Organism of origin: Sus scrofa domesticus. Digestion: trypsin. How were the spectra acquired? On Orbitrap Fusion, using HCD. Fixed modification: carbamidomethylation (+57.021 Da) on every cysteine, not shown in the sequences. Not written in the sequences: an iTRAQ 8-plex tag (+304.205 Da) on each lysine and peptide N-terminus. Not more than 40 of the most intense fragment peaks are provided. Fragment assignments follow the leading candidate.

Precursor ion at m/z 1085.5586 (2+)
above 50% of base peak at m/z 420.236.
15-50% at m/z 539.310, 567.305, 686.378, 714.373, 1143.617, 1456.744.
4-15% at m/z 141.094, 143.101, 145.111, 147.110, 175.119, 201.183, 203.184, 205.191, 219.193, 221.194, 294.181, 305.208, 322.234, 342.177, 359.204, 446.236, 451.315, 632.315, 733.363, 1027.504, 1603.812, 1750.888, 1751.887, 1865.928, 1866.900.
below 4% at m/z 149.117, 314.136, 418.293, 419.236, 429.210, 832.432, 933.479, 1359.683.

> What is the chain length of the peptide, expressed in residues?
The peptide is 16 residues long.

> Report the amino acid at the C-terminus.
Arginine (R)

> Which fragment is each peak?
175.119 y1 +R
359.204 y3 +PS
446.236 y4 +S
632.315 y5 +W
733.363 y6 +T
832.432 y7 +V
933.479 y8 +T
1143.617 y10 +PL
1359.683 y12 +SE
1456.744 y13 +P
1603.812 y14 +F
1750.888 y15 +F
420.236 b1 +D
567.305 b2 +F
714.373 b3 +F
1027.504 b6 +PSE
342.177 y3-NH3
429.210 y4-NH3
539.310 a2
686.378 a3
314.136 PSE internal
1751.887 y15 isotope

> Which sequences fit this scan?
1) DFFPSEPLTVTWSPSR (near certain)

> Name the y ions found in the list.
y1, y3, y4, y5, y6, y7, y8, y10, y12, y13, y14 and y15.

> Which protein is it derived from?
IgM (A0A480QMR6), residues 69 to 84; it is shared, with other genes numbering 6.